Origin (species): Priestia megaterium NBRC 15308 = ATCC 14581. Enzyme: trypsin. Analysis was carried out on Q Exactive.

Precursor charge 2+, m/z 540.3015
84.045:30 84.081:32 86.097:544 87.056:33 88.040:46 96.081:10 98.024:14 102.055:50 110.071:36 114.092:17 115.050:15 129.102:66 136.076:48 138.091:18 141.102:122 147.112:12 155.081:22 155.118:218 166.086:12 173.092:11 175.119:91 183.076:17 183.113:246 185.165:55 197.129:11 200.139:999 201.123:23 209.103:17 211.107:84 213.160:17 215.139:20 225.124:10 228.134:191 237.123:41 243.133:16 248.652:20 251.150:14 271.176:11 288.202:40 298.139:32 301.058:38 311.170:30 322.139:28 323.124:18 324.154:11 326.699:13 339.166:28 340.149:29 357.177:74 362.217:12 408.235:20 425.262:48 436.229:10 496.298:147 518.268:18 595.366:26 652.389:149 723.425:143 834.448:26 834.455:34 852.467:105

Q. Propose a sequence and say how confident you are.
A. NIEAGVAHIR (prob. 0.99)

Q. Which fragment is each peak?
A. a2+ 200.139, imm. L/I 86.097, b2+ 228.134, y6+ 652.389, y4+ 496.298, y7+ 723.425, y8+ 852.467, y1+ 175.119, b2-NH3+ 211.107, b3+ 357.177, imm. E 102.055, y3+ 425.262, y2+ 288.202, imm. H 110.071, y8-H2O+ 834.455, a1+ 87.056, imm. E-H2O 84.045, b3-NH3+ 340.149, b3-H2O+ 339.166, y5+ 595.366, y3-NH3+ 408.235, internal IE-CO 215.139, internal AH 209.103, internal IE 243.133, internal HI 251.150, y6++ 326.699, y7++ 362.217, y2-NH3+ 271.176, internal IE-H2O 225.124

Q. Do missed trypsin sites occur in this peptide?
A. It has none.

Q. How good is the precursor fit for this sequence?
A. Theoretical m/z = 540.3014, thus error = +0.1 ppm.

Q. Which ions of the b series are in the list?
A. b2 and b3.